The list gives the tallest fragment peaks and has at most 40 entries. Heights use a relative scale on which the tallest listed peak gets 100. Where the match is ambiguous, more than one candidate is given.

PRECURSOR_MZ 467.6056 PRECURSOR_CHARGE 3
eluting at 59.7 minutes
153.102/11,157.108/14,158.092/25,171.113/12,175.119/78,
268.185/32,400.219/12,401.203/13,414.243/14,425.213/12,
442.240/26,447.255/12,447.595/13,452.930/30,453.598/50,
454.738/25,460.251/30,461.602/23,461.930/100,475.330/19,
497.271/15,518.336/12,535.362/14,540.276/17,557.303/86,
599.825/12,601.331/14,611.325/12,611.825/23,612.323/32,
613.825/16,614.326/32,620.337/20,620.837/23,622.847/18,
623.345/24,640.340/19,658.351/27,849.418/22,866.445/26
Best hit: (+304.21)-GRS(-18.01)RTPPTSR
Estimated probability: 0.75
Close rivals: (+304.21)-GRSRT(-18.01)PPTSR (prob. 0.10)
From protein: Serine/arginine repetitive matrix protein 2 (SRRM2, Q9UQ35)
Ions assigned, assuming the first: 175.119: y1; 460.251: y4; 557.303: y5; 658.351: y6; 442.240: y8²⁺; 518.336: b2; 157.108: y1-H2O; 158.092: y1-NH3; 540.276: y5-NH3; 640.340: y6-H2O; 866.445: y8-NH3; 414.243: b5-NH3²⁺; 461.602: precursor-H2O³⁺; 461.930: precursor-NH3³⁺

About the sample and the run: The sample comes from Homo sapiens. The sample: method: TMTpro 18-plex, Orbitrap HCD MS2. Enzymatic digestion was performed using trypsin. Which fragmentation method? HCD.